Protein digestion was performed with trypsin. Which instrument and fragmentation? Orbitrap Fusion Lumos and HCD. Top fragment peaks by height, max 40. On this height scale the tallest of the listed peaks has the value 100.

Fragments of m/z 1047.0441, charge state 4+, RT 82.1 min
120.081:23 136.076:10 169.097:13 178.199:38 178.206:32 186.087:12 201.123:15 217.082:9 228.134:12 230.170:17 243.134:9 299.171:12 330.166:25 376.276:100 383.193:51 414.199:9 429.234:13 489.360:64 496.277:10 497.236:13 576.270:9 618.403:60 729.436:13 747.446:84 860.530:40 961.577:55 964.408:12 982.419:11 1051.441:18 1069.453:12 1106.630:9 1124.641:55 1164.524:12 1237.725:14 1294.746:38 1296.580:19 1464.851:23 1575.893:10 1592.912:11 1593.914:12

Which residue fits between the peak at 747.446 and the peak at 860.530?
The residue mass of leucine or isoleucine (L/I) is 113.084, which matches the gap of 113.084.

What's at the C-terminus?
K = lysine.

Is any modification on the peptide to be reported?
Yep: oxidation on M5 and a TMT 6/10/11-plex tag on K37.

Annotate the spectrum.
y1 at 376.276, y2 at 489.360, y3 at 618.403, y4 at 747.446, y5 at 860.530, y6 at 961.577, y7 at 1124.641, y8 at 1237.725, y9 at 1294.746, y11 at 1464.851, y12 at 1592.912, b2 at 217.082, b3 at 330.166, b4 at 429.234, b5 at 576.270, b9 at 982.419, b10 at 1069.453, b12 at 1296.580, y4-H2O at 729.436, y7-H2O at 1106.630, y12-NH3 at 1575.893, b9-H2O at 964.408, b10-H2O at 1051.441, b11-H2O at 1164.524, int(PA) at 169.097, int(GQ) at 186.087, int(SI) at 201.123, int(IN) at 228.134, int(IE) at 243.134, int(IGQ) at 299.171, int(PAVD) at 383.193, int(DIGQ) at 414.199, int(PAVDI) at 496.277, immonium F at 120.081, immonium Y at 136.076, tag ion at 230.170, y12 isotope at 1593.914

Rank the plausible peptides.
TDIVM[Oxidation]DGSFSINPAVDIGQIEGAFVQGLGLYTLEELK[TMT6plex] (99%)

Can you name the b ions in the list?
b2, b3, b4, b5, b9, b10 and b12.

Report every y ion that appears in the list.
y1, y2, y3, y4, y5, y6, y7, y8, y9, y11 and y12.

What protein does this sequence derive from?
Aldehyde oxidase 3 (Aox3, G3X982), residues 1181 to 1217.